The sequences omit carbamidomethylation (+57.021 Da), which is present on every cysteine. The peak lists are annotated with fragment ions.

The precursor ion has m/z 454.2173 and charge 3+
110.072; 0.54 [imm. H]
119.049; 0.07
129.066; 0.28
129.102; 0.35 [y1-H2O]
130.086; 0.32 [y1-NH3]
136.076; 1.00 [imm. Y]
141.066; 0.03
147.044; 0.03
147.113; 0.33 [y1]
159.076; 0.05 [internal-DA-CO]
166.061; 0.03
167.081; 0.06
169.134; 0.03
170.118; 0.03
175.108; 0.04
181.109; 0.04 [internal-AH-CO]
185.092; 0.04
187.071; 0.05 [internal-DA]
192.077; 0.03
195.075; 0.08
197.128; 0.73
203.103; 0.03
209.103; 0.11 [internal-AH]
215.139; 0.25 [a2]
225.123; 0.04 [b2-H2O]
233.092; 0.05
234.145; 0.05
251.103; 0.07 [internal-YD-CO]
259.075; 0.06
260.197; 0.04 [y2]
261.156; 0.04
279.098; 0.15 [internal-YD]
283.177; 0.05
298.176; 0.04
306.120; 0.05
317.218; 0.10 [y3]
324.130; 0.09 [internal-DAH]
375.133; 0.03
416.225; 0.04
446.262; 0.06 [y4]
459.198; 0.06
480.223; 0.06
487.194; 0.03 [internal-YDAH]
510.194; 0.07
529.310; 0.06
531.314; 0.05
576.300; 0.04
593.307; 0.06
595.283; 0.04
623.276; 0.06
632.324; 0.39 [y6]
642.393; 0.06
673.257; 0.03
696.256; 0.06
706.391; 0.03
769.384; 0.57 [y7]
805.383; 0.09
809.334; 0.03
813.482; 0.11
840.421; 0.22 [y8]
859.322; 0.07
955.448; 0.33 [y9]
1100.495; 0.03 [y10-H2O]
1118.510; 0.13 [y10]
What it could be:
- EIYDAHGEEGLK - 99%
Monoisotopic mass: 1359.6307 Da
Precursor mass error: -0.4 ppm
Share of listed intensity explained: 65%
Bond coverage: 9 of 11
Measured neutral mass: 1359.630 Da
Order not fixed by the main ion series: E1-I2, G7-E8

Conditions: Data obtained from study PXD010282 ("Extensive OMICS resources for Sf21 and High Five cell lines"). Species in the dataset: Spodoptera frugiperda and Trichoplusia ni. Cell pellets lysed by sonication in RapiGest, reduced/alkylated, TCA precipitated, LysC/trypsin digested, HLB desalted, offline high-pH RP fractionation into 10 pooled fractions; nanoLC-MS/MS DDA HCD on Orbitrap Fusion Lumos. Conditions of this sample: strain: Sf21; material: cells; extract: tryptic peptides, high pH reversed-phase prefractionated; method: MaxQuant Andromeda peak list, HCD FTMS. enzyme=trypsin. Processing: isotope clusters collapsed and converted to charge 1; other peaks left as measured.